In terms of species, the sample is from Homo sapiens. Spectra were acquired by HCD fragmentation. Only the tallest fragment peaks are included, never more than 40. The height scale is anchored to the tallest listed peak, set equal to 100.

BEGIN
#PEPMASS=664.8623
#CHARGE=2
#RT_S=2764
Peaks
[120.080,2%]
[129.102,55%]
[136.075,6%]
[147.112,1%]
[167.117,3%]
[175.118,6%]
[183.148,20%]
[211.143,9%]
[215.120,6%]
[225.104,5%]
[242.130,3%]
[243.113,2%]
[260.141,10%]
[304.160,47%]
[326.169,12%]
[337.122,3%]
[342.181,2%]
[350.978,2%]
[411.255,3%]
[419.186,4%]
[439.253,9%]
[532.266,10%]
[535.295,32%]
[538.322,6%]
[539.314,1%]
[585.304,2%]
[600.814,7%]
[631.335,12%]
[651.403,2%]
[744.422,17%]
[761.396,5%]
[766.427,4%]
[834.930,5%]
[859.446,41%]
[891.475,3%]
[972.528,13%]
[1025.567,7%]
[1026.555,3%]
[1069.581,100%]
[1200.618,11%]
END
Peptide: KMPIDLVIDER
Confidence: 99%
PTMs: none | Source protein: Homeobox protein Meis2 (MEIS2, O14770) | Protein positions: 182-192 | Measured neutral mass: 1327.710 Da | Residues whose order the peaks leave open: none
Identified fragments:
mz,ion
175.118,y1
183.148,internal PI-CO
211.143,internal PI
242.130,b2-H2O
243.113,b2-NH3
260.141,b2
304.160,y2
326.169,internal PID
342.181,internal MPI
419.186,y3
439.253,internal PIDL
532.266,y4
535.295,y9^2+
538.322,internal PIDLV
585.304,b5
600.814,y10^2+
631.335,y5
651.403,internal PIDLVI
744.422,y6
859.446,y7
972.528,y8
1025.567,b9
1069.581,y9
1200.618,y10